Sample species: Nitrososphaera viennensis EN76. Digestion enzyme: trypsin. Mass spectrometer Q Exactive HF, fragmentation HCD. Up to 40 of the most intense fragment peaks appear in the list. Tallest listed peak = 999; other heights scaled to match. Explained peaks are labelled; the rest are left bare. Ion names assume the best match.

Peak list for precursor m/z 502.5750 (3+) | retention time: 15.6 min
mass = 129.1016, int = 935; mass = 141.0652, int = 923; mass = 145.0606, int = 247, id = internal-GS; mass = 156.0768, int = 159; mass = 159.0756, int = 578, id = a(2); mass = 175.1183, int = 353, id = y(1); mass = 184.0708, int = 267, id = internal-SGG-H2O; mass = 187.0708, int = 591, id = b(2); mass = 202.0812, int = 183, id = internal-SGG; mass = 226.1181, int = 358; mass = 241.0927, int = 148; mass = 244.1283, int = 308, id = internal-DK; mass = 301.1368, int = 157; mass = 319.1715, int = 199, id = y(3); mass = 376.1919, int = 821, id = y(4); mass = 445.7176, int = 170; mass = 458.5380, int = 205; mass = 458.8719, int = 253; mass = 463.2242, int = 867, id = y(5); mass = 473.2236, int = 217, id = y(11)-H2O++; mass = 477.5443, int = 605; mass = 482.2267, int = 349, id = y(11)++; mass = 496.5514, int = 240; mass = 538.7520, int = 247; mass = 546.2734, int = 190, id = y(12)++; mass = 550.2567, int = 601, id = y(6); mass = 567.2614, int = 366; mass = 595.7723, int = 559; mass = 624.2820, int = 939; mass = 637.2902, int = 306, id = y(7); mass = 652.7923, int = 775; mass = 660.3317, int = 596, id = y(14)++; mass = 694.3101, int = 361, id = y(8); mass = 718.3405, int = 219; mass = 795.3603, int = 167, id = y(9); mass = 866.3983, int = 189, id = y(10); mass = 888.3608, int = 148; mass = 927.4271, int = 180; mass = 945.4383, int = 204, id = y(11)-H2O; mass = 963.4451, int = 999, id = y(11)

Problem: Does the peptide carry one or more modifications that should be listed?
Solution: None.

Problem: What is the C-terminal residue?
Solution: It is arginine (R).

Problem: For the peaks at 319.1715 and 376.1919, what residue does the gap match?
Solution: Delta = 57.0204; match: glycine (G) (residue mass 57.0215).

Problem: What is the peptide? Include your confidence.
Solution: ADLDKPATGSSSGGSR (99%)

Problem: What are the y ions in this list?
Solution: y1, y3, y4, y5, y6, y7, y8, y9, y10, y11, y12 and y14.